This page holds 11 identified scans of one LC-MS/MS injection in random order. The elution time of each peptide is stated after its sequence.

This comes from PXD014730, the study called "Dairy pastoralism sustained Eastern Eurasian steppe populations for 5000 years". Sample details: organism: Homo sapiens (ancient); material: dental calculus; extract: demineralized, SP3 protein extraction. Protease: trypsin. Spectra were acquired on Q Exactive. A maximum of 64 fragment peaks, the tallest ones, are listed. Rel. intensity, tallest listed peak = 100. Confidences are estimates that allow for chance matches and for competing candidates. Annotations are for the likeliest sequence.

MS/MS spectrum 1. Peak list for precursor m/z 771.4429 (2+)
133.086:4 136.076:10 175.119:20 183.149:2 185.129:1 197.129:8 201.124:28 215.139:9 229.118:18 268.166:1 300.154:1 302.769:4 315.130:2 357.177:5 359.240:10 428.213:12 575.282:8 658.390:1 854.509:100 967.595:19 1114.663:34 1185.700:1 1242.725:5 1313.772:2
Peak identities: y1 175.119, y3 359.240, y6 658.390, y8 854.509, y9 967.595, y10 1114.663, y11 1185.700, y12 1242.725, y13 1313.772, b2 229.118, b3 300.154, b4 357.177, b5 428.213, b6 575.282, a2 201.124, internal-IA 185.129, internal-PV 197.129, internal-PVA 268.166
Likeliest peptide: DIAGAFLPVALDALR
Conf.: 99%
tR = 103.7 min

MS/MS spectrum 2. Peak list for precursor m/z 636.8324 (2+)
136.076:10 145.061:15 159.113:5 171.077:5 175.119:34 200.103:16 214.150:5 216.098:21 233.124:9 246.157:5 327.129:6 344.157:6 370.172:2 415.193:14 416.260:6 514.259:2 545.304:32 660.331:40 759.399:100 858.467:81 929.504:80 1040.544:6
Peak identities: y1 175.119, y2 246.157, y4 416.260, y5 545.304, y6 660.331, y7 759.399, y8 858.467, y9 929.504, b2 145.061, b3 216.098, b4 344.157, b5 415.193, b6 514.259, y10-NH3 1040.544, b4-NH3 327.129, internal-AQ 200.103
Likeliest peptide: SGAQAVVDEAVAR
Conf.: 99%
tR = 42.6 min

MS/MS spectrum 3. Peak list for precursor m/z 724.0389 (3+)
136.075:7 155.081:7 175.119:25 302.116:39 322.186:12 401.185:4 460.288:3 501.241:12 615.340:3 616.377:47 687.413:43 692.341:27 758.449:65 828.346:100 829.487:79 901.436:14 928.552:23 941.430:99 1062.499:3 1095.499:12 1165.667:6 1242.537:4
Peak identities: y1 175.119, y4 460.288, y6 616.377, y7 687.413, y8 758.449, y9 829.487, y10 928.552, y13 2+ 615.340, b4 501.241, b7 828.346, b8 941.430, b10 1095.499, b11 1242.537, y13-CH4SO 1165.667, internal-PG 155.081, internal-PGM(ox) 302.116, internal-PGM(ox)V 401.185
Likeliest peptide: RETNPDDLPGM(ox)VAAAGVLTAR
Conf.: 99%
tR = 61.0 min

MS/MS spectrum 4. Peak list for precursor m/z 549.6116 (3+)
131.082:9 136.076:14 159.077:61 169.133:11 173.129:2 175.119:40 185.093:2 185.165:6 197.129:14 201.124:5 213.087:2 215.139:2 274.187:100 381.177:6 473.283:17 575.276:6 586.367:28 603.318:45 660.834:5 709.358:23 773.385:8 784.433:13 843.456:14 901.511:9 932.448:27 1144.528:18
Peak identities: y1 175.119, y2 274.187, y5 575.276, y10 2+ 603.318, y11 2+ 660.834, y12 2+ 709.358, y14 2+ 773.385, b2 159.077, a2 131.082, internal-PD-CO 185.093, internal-PD 213.087
Likeliest peptide: TGAPDLRDFVEGDVR
Conf.: 99%
tR = 64.0 min

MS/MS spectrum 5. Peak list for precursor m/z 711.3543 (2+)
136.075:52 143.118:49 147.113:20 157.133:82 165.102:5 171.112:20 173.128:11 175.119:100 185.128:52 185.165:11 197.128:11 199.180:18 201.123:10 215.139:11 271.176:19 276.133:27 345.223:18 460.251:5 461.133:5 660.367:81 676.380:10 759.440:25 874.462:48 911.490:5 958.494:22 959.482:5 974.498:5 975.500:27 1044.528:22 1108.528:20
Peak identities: y1 175.119, y3 345.223, y4 460.251, y6 660.367, y7 759.440, y8 874.462, y10 1108.528, b2 185.128, y10-CH4SO 1044.528, a2 157.133, internal-AV-CO 143.118, internal-AV 171.112, internal-SL-CO 173.128, internal-SL 201.123
Likeliest peptide: ALESM(ox)DVSLDAVR
Conf.: 99%
tR = 50.4 min

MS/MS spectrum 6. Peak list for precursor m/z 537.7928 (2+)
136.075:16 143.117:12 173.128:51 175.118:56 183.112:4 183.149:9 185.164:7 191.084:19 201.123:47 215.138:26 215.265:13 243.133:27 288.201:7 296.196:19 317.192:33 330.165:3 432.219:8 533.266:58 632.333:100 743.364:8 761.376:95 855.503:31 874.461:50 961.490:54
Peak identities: y1 175.118, y3 317.192, y4 432.219, y5 533.266, y6 632.333, y7 761.376, y8 874.461, y9 961.490, b2 201.123, y7-H2O 743.364, b2-H2O 183.112, b3-H2O 296.196, a2 173.128, internal-LE-CO 215.138, internal-LE 243.133, internal-SLE 330.165
Likeliest peptide: LSLEVTDAAR
Conf.: 99%
tR = 49.1 min

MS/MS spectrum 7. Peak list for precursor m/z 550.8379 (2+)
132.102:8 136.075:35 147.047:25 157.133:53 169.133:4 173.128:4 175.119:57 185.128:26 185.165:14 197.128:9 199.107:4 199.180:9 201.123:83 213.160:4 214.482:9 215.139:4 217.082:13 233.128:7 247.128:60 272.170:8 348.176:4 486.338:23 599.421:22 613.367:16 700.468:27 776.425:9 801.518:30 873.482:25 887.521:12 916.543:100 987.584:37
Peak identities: y1 175.119, y4 486.338, y5 599.421, y6 700.468, y7 801.518, y8 916.543, y9 987.584, b2 185.128, a2 157.133, internal-LV-CO 185.165, internal-TL-H2O 197.128, internal-LV 213.160, internal-TL 215.139, internal-DT 217.082
Likeliest peptide: LADTTLLVVR
Conf.: 99%
tR = 62.1 min

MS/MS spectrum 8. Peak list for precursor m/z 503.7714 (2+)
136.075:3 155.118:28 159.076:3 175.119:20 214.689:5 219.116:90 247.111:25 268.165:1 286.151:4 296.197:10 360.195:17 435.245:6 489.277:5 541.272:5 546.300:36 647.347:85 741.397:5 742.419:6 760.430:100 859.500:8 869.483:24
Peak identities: y1 175.119, y4 489.277, y5 546.300, y6 647.347, y7 760.430, y8 859.500, b2 247.111, b3 360.195, y2-NH3 286.151, y7-H2O 742.419, b3-CH4SO 296.197, a2 219.116, internal-TG 159.076
Likeliest peptide: M(ox)VLTGSVQR
Conf.: 99%
tR = 29.4 min

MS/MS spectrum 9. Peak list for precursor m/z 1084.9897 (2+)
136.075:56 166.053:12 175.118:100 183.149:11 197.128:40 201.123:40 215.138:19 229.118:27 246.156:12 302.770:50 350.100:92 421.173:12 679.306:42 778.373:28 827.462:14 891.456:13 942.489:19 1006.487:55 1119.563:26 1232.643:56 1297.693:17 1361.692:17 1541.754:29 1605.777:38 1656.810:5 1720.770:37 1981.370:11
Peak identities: y1 175.118, y5 679.306, y6 778.373, y7 891.456, y8 1006.487, y9 1119.563, y10 1232.643, y11 1361.692, y13 1605.777, y14 1720.770, b3 350.100, y7-CH4SO 827.462, y8-CH4SO 942.489, y11-CH4SO 1297.693, y13-CH4SO 1541.754, internal-LD-CO 201.123, internal-LD 229.118
Likeliest peptide: SDM(ox)VDDEELLDLVEM(ox)EVR
Conf.: 99%
tR = 89.8 min

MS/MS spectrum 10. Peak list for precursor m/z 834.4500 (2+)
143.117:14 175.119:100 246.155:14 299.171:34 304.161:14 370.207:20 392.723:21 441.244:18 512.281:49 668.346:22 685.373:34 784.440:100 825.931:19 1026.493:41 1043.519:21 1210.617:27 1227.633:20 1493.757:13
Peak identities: y1 175.119, y2 304.161, y5 685.373, y6 784.440, y9 1043.519, y11 1227.633, b3 299.171, b4 370.207, b5 441.244, b6 512.281, b15 1493.757, y5-NH3 668.346, y9-NH3 1026.493, y11-NH3 1210.617, a2 143.117, prec-NH3 2+ 825.931
Likeliest peptide: GIQAAAISGDVPQRER
Conf.: 99%
tR = 40.2 min

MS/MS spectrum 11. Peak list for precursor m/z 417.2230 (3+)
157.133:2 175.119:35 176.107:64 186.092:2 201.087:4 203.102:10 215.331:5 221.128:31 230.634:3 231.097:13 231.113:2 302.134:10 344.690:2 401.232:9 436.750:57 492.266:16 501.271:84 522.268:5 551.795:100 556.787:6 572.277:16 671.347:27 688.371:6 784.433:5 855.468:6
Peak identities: y1 175.119, y3 2+ 230.634, y5 688.371, y5 2+ 344.690, y6 2+ 401.232, y7 2+ 436.750, y8 2+ 501.271, y9 2+ 551.795, y4-NH3 572.277, y5-NH3 671.347, y6-NH3 784.433, y7-NH3 855.468, y8-H2O 2+ 492.266, b2-H2O 231.113, a2 221.128, internal-EA 201.087, internal-TE-CO 203.102, internal-TE 231.097, internal-TEA 302.134
Likeliest peptide: FTEAIVERER
Conf.: 99%
tR = 36.0 min